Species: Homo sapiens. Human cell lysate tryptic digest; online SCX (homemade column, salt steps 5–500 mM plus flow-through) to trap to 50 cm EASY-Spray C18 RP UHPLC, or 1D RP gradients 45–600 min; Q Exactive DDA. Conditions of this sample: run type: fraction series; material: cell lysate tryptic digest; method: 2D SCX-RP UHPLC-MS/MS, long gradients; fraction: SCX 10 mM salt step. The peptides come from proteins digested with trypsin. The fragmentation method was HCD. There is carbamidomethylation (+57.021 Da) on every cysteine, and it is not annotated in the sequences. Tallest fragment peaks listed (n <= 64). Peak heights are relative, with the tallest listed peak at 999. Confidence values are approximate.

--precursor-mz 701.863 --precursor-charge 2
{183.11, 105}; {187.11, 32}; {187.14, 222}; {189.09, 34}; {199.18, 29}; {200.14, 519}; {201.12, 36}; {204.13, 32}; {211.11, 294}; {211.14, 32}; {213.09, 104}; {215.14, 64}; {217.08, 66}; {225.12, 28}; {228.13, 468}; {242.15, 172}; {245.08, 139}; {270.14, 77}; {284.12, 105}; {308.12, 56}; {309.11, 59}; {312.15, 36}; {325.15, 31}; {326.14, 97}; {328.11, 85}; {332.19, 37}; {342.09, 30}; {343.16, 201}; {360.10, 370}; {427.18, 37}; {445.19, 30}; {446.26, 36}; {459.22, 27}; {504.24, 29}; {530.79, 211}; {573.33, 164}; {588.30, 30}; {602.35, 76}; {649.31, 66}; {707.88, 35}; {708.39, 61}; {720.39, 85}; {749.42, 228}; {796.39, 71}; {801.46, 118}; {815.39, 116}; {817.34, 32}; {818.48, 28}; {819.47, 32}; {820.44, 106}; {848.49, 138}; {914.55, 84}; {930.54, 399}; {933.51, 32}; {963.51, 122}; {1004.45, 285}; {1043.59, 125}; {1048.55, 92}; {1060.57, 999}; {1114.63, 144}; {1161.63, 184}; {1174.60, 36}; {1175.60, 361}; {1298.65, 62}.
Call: NLDPDVFN(+0.98)QIVK - 0.55; alternatively NLDPDVFNQ(+0.98)IVK - 0.45
From protein: RNA polymerase II-associated protein 3 (RPAP3, Q9H6T3)
Position in protein: 585-596
Neutral mass: 1401.711 Da
Fragment assignments, assuming the first: y5 602.35; y6 749.42; y7 848.49; y8 963.51; y9 1060.57; y9++ 530.79; y10 1175.60; y10++ 588.30; b2 228.13; b3 343.16; b2-NH3 211.11; b3-H2O 325.15; b3-NH3 326.14; a2 200.14; internal DP 213.09; internal QI 242.15; internal PDV 312.15; internal DPD 328.11; internal DPDV 427.18; internal PDVF 459.22; internal FN(+0.98)QI 504.24